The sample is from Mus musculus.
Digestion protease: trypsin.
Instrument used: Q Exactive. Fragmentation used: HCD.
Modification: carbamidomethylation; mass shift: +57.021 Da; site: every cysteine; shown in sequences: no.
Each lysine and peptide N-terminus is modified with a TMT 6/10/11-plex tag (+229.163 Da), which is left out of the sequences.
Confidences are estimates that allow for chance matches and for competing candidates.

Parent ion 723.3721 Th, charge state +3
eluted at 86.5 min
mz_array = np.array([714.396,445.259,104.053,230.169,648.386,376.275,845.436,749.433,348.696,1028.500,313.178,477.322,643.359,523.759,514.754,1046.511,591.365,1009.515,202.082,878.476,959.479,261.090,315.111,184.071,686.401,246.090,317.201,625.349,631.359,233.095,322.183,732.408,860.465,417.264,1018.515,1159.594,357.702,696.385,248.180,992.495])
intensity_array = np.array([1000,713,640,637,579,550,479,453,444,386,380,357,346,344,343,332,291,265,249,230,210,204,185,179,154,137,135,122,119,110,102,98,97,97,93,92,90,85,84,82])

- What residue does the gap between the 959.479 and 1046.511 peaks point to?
  Gap: 87.032 | Match: serine (S) | Residue mass: 87.032

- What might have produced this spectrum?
  1) SQPTAMNSIMETGNTK (99%)

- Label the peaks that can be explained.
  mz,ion
104.053,M immonium
184.071,internal-NS-H2O
202.082,internal-NS
230.169,tag ion
233.095,internal-ME-CO
246.090,internal-MN
261.090,internal-ME
317.201,b1
376.275,y1
417.264,a2
445.259,b2
477.322,y2
591.365,y3
625.349,b4-H2O
631.359,y4-NH3
643.359,b4
648.386,y4
686.401,a5
696.385,b5-H2O
714.396,b5
732.408,y5-NH3
749.433,y5
845.436,b6
860.465,y6-H2O
878.476,y6
959.479,b7
992.495,y7-NH3
1009.515,y7
1018.515,a8
1028.500,b8-H2O
1046.511,b8
1159.594,b9